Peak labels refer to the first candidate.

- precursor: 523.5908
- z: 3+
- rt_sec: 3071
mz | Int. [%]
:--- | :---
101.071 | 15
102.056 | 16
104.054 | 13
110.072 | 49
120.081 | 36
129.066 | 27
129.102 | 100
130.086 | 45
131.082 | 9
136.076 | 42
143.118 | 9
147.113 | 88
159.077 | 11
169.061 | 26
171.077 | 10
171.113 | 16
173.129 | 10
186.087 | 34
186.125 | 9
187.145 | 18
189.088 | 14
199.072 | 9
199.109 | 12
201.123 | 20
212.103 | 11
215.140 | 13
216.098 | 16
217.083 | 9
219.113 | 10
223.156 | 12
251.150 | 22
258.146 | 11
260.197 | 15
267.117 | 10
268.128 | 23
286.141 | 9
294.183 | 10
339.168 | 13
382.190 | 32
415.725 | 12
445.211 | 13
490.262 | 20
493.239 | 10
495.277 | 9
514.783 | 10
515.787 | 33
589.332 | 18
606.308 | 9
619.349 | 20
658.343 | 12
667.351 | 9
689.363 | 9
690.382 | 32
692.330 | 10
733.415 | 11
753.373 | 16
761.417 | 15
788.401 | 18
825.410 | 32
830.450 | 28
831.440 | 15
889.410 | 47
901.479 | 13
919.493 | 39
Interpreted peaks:
- y1, 147.113
- y8, 889.410
- y8^2+, 445.211
- b2, 186.087
- y1-H2O, 129.102
- y1-NH3, 130.086
- y8-CH4SO, 825.410
- y9-NH3^2+, 493.239
- b2-NH3, 169.061
- int MLH, 382.190
- int MLHI, 495.277
- immonium Q, 101.071
- immonium E, 102.056
- immonium M, 104.054
- immonium H, 110.072
Suggested sequence: GQMLHIPTM[Oxidation]ENGPK [tentative]
Measured neutral mass: 1567.751 Da

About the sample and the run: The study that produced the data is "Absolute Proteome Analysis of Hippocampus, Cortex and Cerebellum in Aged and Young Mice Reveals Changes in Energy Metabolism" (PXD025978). Material from Mus musculus was analysed. Brain regions lysed in SDS; MED FASP digestion with LysC then trypsin without cysteine alkylation; LC-MS/MS on Q Exactive HF; MaxQuant analysis with total protein approach quantification. The sample: strain: C57BL/10J; extract: SDS lysate, MED FASP LysC and trypsin digest. Digestion: trypsin. The spectra come from Q Exactive HF, and fragmentation was by HCD.